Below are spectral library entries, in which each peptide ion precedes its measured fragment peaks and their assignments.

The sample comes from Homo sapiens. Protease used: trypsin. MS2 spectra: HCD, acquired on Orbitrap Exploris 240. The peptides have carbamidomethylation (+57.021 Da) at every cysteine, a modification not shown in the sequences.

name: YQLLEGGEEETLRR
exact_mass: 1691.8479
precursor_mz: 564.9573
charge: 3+
productMz: [157.1341, 162.0665, 167.0818, 175.1191, 181.0970, 183.1131, 183.1496, 185.0924, 185.1286, 185.1642, 187.0728, 197.1295, 199.1805, 201.1238, 203.1031, 204.1342, 207.1130, 210.0257, 215.1390, 219.1492, 227.1755, 228.1335, 229.1183, 231.0979, 235.1083, 237.1234, 243.1348, 247.1443, 258.1088, 272.1726, 275.1021, 280.1660, 288.2024, 292.1293, 399.1467, 402.2197, 405.2172, 425.1610, 432.2666, 432.7594, 437.2078, 437.7042, 441.2700, 441.6940, 448.2326, 451.2119, 455.2164, 485.2960, 499.0597, 506.2952, 514.8045, 518.2947, 523.7645, 524.7520, 525.2338, 533.3193, 546.7410, 555.7512, 561.3167, 567.3354, 579.2809, 584.3686, 588.2862, 593.3478, 597.2073, 601.3442, 644.8287, 647.3260, 648.3188, 654.2936, 674.4012, 697.4455, 700.4094, 701.3691, 708.4429, 725.4354, 726.3549, 726.8539, 729.3831, 730.3779, 756.8879, 761.4326, 765.4037, 767.4636, 768.3408, 784.4747, 785.4907, 803.4366, 824.3470, 837.4170, 840.3829, 844.4324, 864.5336, 865.5100, 881.5351, 883.3331, 890.4193, 1019.4529, 1029.4943, 1158.5326]
intensity: [2, 2, 3, 24, 22, 4, 4, 7, 4, 3, 5, 4, 10, 5, 6, 5, 16, 7, 4, 24, 5, 2, 3, 3, 3, 3, 4, 8, 2, 5, 7, 3, 7, 20, 7, 4, 3, 2, 3, 11, 3, 4, 100, 3, 4, 3, 3, 3, 16, 2, 20, 3, 19, 3, 4, 4, 3, 4, 7, 4, 4, 7, 16, 2, 4, 3, 27, 4, 3, 2, 5, 3, 4, 56, 4, 4, 4, 4, 3, 4, 12, 4, 4, 2, 3, 7, 3, 3, 5, 2, 6, 3, 8, 3, 25, 3, 6, 5, 4, 3]
annotation: [null, null, null, "y1+", null, null, null, null, null, null, null, null, null, null, null, null, null, null, null, null, null, null, null, null, null, null, null, null, null, null, "b2-NH3+", null, null, "b2+", null, "y6++", "b3+", null, null, null, null, null, null, null, null, null, null, null, null, null, null, "b4+", "y9++", null, null, null, null, null, null, null, "y10-H2O++", null, "y10++", null, null, null, "y11++", null, null, null, "y5+", null, null, "y12++", null, null, null, null, null, null, "y13-NH3++", null, "y13++", null, null, null, null, "y6+", null, null, null, null, null, null, null, null, "b8+", "b9+", "y9-NH3+", "y10-NH3+"]
Conf.: very strong, 99%